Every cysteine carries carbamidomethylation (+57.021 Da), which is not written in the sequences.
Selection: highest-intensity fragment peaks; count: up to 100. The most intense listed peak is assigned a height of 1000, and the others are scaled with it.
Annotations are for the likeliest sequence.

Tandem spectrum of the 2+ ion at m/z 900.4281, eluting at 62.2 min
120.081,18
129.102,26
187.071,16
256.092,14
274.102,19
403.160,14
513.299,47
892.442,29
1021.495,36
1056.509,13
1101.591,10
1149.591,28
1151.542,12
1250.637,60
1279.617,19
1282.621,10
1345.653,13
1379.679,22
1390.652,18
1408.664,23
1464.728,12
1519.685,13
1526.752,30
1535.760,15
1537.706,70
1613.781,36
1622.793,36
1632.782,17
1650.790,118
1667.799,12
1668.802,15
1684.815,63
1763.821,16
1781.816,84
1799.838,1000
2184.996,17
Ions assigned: 1021.495: y8 | 1149.591: y9 | 1250.637: y10 | 1379.679: y11 | 1526.752: y12 | 1613.781: y13 | 1684.815: y14 | 187.071: b2 | 274.102: b3 | 1279.617: b11 | 1408.664: b12 | 1537.706: b13 | 1650.790: b14 | 1667.799: y14-17 | 256.092: b3-18 | 403.160: b4-18 | 1390.652: b12-18 | 1519.685: b13-18 | 1632.782: b14-18 | 1622.793: a14 | 1799.838: precursor | 120.081: immonium F | 1668.802: y14-17 isotope
Putative peptide: DASFETKESRKEELM (99%)
Calculated monoisotopic mass: 1798.8407 Da
Mass error: +0.5 ppm
Matched intensity: 85%
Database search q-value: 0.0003
Residues the ladder does not order: E8-K11

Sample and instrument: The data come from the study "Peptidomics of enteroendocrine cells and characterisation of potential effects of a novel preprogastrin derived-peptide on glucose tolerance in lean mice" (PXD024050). Origin (species): Mus musculus. The peptides were measured without protease digestion. The spectra were recorded on Q Exactive.